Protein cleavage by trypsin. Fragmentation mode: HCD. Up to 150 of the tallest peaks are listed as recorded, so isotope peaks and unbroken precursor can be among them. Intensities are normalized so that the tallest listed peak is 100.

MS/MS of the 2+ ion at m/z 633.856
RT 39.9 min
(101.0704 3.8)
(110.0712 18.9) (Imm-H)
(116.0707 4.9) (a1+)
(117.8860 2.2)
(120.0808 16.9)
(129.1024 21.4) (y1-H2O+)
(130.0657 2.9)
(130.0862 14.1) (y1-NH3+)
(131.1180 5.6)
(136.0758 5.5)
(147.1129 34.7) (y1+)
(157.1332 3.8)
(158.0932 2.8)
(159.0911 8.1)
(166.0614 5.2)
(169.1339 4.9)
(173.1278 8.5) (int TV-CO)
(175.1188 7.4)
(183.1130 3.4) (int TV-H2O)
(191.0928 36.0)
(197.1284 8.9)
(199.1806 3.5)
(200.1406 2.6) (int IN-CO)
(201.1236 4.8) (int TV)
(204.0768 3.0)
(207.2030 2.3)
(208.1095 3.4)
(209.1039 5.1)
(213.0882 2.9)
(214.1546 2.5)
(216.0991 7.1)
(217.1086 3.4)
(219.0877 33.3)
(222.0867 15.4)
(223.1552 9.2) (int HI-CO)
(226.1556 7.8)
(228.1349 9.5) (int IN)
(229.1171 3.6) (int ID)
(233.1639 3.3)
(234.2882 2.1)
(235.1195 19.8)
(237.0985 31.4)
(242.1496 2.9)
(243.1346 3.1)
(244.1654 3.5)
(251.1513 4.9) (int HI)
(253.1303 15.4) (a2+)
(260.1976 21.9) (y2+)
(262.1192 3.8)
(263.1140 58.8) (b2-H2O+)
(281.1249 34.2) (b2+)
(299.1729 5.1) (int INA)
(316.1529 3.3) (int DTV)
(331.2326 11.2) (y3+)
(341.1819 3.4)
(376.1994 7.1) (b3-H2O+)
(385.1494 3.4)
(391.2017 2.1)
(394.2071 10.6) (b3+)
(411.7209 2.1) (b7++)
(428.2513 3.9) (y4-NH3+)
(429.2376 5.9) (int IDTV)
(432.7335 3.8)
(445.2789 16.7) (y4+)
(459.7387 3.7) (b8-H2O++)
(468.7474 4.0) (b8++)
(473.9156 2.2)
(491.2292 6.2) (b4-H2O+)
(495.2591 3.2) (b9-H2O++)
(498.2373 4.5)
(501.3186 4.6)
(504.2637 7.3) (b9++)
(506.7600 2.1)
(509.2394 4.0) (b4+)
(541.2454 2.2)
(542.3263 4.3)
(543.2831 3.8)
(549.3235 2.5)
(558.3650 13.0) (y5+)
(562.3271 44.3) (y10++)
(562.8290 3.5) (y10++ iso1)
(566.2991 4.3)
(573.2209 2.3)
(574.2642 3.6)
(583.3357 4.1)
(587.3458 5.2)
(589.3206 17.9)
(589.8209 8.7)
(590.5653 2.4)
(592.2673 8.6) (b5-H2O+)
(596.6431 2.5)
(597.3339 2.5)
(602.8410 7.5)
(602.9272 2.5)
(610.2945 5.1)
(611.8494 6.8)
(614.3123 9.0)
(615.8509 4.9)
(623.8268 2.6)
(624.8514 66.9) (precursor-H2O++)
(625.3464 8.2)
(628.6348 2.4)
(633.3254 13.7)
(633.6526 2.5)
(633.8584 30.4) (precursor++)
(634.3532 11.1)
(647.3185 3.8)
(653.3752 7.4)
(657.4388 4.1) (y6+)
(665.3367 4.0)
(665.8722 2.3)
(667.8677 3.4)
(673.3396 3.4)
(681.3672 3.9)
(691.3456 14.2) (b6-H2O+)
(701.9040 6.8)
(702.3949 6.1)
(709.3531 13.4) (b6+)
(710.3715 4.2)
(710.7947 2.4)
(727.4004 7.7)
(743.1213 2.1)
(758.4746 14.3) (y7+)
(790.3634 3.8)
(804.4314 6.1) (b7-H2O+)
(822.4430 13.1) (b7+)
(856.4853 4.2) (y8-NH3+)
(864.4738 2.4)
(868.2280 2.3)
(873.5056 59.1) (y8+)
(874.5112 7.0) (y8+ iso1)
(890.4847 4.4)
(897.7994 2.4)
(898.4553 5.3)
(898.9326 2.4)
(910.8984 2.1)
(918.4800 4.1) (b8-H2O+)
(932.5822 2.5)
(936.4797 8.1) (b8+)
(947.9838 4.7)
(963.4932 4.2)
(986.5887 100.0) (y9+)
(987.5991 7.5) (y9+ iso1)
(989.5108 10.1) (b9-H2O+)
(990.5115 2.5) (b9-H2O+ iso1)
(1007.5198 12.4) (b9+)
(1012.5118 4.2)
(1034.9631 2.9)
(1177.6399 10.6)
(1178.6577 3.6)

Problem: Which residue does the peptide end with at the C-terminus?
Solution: That is lysine (K).

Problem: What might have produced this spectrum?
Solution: [Acetyl]-THIDTVINALK, 99%